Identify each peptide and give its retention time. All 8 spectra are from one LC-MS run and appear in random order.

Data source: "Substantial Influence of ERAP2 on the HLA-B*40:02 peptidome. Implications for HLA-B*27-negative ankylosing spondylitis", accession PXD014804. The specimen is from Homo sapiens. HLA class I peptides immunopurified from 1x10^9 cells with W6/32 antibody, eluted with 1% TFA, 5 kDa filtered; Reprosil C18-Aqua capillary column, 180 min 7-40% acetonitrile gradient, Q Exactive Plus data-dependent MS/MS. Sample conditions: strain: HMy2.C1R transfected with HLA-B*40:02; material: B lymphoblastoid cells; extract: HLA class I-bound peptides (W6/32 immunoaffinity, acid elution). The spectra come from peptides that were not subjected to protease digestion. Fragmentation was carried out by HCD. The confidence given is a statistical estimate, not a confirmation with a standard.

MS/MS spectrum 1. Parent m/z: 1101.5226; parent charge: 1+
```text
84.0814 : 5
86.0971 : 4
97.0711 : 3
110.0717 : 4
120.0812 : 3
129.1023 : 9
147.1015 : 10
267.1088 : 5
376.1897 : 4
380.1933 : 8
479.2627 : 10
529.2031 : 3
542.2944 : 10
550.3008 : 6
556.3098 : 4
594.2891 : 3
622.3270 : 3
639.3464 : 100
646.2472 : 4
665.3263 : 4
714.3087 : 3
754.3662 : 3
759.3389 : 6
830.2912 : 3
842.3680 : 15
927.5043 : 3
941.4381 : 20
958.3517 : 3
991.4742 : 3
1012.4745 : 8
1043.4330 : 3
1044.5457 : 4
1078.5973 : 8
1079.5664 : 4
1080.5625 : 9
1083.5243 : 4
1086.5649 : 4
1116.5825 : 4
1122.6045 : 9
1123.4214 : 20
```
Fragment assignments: 120.0812 imm F; 380.1933 int. PPGQ; 479.2627 int. PPGQV; 542.2944 y6; 550.3008 int. PPGQVA; 639.3464 y7; 714.3087 b7; 754.3662 y8; 842.3680 b8; 941.4381 b9; 1012.4745 b10
Match: FEADPPGQVAA - 0.99
Retention time: 52.2 min

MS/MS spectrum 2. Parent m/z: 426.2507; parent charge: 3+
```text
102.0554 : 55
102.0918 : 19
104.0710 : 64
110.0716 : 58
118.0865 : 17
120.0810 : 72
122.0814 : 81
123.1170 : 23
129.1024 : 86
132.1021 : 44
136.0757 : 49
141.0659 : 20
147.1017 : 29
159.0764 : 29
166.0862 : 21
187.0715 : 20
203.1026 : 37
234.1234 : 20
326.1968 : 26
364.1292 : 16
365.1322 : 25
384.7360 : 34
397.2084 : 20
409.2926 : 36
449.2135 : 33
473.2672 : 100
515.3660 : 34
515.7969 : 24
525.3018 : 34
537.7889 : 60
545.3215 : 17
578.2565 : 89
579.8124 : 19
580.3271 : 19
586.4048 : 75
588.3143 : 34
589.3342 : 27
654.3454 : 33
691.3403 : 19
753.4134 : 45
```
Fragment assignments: 102.0554 imm E; 118.0865 y1; 136.0757 imm Y; 449.2135 b3; 515.3660 y4; 578.2565 b4; 580.3271 b9++; 586.4048 y5; 691.3403 b5
Match: REYEIAIRKV - 0.99
Retention time: 45.7 min

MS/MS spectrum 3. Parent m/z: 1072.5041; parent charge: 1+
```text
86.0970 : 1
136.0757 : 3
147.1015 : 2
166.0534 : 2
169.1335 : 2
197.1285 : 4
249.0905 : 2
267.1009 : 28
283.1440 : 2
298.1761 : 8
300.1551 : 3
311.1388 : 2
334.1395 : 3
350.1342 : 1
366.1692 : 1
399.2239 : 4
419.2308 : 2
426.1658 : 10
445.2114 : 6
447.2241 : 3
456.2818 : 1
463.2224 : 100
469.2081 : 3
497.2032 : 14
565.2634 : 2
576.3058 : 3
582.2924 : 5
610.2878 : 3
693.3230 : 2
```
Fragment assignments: 86.0970 imm L/I; 136.0757 imm Y; 166.0534 y1; 169.1335 int. PV-CO; 197.1285 int. PV; 249.0905 y2-H2O; 267.1009 y2; 283.1440 a2; 298.1761 int. PVT; 300.1551 int. DAI; 311.1388 b2; 334.1395 int. FDA; 366.1692 y3; 399.2239 y4-CH4SO; 426.1658 b3; 445.2114 y4-H2O; 447.2241 int. FDAI; 463.2224 y4; 469.2081 a4; 497.2032 b4; 576.3058 y5; 582.2924 a5; 610.2878 b5
Match: YFDAIPVTM[Oxidation] - 0.99
Retention time: 77.3 min

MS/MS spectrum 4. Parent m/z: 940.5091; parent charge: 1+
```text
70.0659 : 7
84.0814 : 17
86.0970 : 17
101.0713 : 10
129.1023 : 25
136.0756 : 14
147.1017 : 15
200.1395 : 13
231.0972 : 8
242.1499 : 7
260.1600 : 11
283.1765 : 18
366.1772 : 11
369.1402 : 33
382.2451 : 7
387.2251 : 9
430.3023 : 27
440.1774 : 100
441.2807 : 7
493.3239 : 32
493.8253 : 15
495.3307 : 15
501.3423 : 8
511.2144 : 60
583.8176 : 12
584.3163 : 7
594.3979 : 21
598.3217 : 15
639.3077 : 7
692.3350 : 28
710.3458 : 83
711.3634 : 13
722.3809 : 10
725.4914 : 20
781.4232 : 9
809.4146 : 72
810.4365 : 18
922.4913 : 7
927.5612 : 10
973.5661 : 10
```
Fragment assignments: 84.0814 imm K-NH3; 86.0970 imm L/I; 101.0713 imm Q; 200.1395 int. AK; 369.1402 b3; 430.3023 y4; 440.1774 b4; 501.3423 y5; 511.2144 b5; 639.3077 b6; 692.3350 b7-H2O; 710.3458 b7; 781.4232 a8; 809.4146 b8; 922.4913 parent-H2O
Match: [Gln->pyro-Glu]-QEQAAKAVL - 0.99
Retention time: 58.7 min

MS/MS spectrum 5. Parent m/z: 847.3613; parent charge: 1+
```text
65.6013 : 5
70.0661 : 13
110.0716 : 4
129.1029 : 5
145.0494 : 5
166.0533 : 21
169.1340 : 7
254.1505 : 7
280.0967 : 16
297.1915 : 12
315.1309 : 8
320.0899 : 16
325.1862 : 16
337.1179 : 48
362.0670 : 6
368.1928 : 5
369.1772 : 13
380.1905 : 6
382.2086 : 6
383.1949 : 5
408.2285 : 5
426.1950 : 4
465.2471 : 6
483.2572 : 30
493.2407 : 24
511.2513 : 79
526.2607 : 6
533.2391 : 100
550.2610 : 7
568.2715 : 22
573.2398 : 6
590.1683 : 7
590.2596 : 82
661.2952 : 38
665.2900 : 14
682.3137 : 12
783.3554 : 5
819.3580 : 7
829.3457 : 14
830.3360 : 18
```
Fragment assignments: 70.0661 imm P; 166.0533 y1; 254.1505 int. GPV; 280.0967 y2; 315.1309 b4; 325.1862 int. AGPV; 337.1179 y3; 368.1928 int. PVGN; 483.2572 a6; 493.2407 b6-H2O; 511.2513 b6; 526.2607 y6-CH4SO; 533.2391 y5; 550.2610 b7-H2O; 568.2715 b7; 573.2398 y6-NH3; 590.2596 y6; 661.2952 y7; 665.2900 b8-NH3; 682.3137 b8; 829.3457 parent-H2O; 830.3360 parent-NH3
Match: GEAGPVGNM[Oxidation] - 0.99
Retention time: 24.7 min

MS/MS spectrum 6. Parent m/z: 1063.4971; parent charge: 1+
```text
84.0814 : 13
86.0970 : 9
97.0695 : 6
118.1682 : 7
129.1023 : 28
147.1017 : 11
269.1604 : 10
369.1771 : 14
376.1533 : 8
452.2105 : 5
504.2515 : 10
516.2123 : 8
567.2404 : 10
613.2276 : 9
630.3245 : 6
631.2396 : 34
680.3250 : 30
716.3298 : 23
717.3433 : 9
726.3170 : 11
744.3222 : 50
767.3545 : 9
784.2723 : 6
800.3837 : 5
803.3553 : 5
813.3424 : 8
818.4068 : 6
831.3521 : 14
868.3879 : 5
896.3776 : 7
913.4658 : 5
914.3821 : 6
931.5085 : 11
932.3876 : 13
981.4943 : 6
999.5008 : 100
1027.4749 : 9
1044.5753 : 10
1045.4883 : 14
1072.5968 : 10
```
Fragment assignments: 84.0814 imm K-NH3; 86.0970 imm L/I; 369.1771 b3; 376.1533 int. M[Oxidation]DI; 452.2105 b4-CH4SO; 504.2515 int. KM[Oxidation]DI; 516.2123 b4; 567.2404 b5-CH4SO; 613.2276 b5-H2O; 631.2396 b5; 680.3250 b6-CH4SO; 716.3298 a6; 726.3170 b6-H2O; 744.3222 b6; 767.3545 b7-CH4SO; 803.3553 a7; 813.3424 b7-H2O; 831.3521 b7; 999.5008 parent-CH4SO; 1045.4883 parent-H2O
Match: [Gln->pyro-Glu]-QEKM[Oxidation]DISTL - 0.99
Retention time: 54.9 min

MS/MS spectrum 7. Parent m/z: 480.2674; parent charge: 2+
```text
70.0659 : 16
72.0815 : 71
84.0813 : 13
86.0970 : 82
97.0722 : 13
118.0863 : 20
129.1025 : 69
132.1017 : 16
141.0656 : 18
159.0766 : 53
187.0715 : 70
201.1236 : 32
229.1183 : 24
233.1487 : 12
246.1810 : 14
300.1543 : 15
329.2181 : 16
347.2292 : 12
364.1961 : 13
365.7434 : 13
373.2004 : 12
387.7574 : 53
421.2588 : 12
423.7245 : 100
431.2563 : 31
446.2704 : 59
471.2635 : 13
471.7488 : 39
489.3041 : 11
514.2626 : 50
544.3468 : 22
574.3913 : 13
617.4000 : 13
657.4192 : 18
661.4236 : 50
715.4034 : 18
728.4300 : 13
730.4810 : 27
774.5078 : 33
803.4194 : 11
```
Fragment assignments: 86.0970 imm L/I; 132.1017 y1; 233.1487 y2; 364.1961 b6++; 446.2704 y4; 471.2635 parent-H2O++; 471.7488 parent-NH3++; 514.2626 b4; 803.4194 y7
Match: RELDGRTL - 0.98
Apparently also in the isolation window: GELSKVTKV (2+, m/z 480.79): 118.0863 y1; 187.0715 b2; 246.1810 y2; 300.1543 b3; 347.2292 y3; 574.3913 y5; 661.4236 y6; 774.5078 y7
Retention time: 34.6 min

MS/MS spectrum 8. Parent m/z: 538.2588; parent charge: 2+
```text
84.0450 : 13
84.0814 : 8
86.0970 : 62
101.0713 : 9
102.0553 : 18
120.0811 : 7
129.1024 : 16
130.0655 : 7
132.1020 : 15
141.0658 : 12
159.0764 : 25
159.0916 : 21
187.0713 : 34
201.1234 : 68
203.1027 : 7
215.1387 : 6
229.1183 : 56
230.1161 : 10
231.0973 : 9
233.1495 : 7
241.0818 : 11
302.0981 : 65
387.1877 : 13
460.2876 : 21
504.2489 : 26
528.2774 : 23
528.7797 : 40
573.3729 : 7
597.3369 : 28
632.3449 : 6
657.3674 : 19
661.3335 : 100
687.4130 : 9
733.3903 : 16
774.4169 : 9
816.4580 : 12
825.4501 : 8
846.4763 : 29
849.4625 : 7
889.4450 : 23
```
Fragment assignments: 84.0450 imm E-H2O; 86.0970 imm L/I; 102.0553 imm E; 132.1020 y1; 159.0764 a2; 187.0713 b2; 215.1387 y2-CH4SO; 302.0981 b3; 597.3369 y5-CH4SO; 661.3335 y5; 774.4169 y6; 825.4501 y7-CH4SO; 889.4450 y7
Match: GEDIPREM[Oxidation]L - 0.99
Apparently also in the isolation window: VELTKPM[Oxidation]QI (2+, m/z 537.80): 229.1183 b2; 504.2489 y4; 632.3449 y5; 733.3903 y6; 846.4763 y7
Retention time: 50.2 min